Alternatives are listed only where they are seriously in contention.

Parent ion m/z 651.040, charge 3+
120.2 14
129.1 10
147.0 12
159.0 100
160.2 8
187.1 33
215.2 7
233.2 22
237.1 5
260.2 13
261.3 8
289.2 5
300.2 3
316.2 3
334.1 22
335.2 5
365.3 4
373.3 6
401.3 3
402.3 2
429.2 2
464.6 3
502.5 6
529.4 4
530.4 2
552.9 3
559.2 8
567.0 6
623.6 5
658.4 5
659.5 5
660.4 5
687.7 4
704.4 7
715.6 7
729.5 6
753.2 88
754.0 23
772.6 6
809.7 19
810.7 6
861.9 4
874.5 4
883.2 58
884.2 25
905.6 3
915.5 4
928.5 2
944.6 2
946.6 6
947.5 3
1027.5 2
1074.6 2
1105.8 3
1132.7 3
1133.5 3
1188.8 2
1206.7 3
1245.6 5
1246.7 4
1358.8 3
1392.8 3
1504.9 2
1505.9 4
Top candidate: SVFIPYRESVLTWLLK - very strong
Backbone bonds with an ion: 9 of 15 | Protein's organism: Homo sapiens | Observed mass: 1950.098 Da | Order not fixed by the main ion series: S1-V2, Y6-L11
What each peak is:
147.0: y1 +K
260.2: y2 +L
373.3: y3 +L
559.2: y4 +W
660.4: y5 +T
704.4: y11++
1504.9: y12 +P
753.2: y12++
809.7: y13++ +I
883.2: y14++ +F
187.1: b2 +SV
334.1: b3 +F
1392.8: b12
129.1: y1-H2O
316.2: b3-H2O
429.2: b4-H2O
120.2: imm(F)
159.0: imm(W)

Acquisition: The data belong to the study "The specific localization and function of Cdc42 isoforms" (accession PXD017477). Organism of origin: Homo sapiens. Experimental condition: strain: HEK; material: cell lysate; extract: GFP-Trap immunoprecipitation, on-bead trypsin/LysC digest; time: 2 days after transfection. Digestion protease: trypsin. Recorded with HCD fragmentation (instrument: Orbitrap Fusion). Expect fragment mass errors of up to 0.5 m/z.